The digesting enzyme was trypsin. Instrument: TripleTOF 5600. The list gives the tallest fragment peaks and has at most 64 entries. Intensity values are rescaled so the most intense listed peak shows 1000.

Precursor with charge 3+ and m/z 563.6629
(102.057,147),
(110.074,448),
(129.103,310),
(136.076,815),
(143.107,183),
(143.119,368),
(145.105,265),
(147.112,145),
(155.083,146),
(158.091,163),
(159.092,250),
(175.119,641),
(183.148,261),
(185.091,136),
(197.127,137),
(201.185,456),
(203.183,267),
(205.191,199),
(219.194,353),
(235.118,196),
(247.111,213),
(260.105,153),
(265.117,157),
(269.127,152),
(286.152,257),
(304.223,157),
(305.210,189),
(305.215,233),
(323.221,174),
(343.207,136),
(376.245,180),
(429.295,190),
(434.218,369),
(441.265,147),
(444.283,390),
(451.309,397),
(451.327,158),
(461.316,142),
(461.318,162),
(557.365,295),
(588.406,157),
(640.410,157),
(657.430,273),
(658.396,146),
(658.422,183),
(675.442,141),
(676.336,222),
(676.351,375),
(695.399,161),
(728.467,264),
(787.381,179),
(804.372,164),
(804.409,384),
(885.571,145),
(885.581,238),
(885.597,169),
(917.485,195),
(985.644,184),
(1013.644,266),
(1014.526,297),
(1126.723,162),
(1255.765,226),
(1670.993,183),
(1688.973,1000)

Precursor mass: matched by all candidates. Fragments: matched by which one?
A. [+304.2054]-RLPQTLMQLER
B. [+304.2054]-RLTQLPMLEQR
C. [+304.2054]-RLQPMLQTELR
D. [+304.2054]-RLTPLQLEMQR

[+304.2054]-RLTPLQLEMQR, option D. Matched b and y ions by option: 4 for A, 6 for B, 2 for C and 12 for D.

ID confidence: firm, 99%
Fragment matches:
175.119  y1
434.218  y3
676.351  y5
804.409  y6
917.485  y7
1014.526  y8
461.316  b1
675.442  b3
885.581  b5
1013.644  b6
1126.723  b7
1255.765  b8
158.091  y1-NH3
286.152  y2-NH3
787.381  y6-NH3
557.365  b2-NH3
657.430  b3-H2O
658.422  b3-NH3
985.644  a6
1688.973  precursor
102.057  immonium E
305.215  tag ion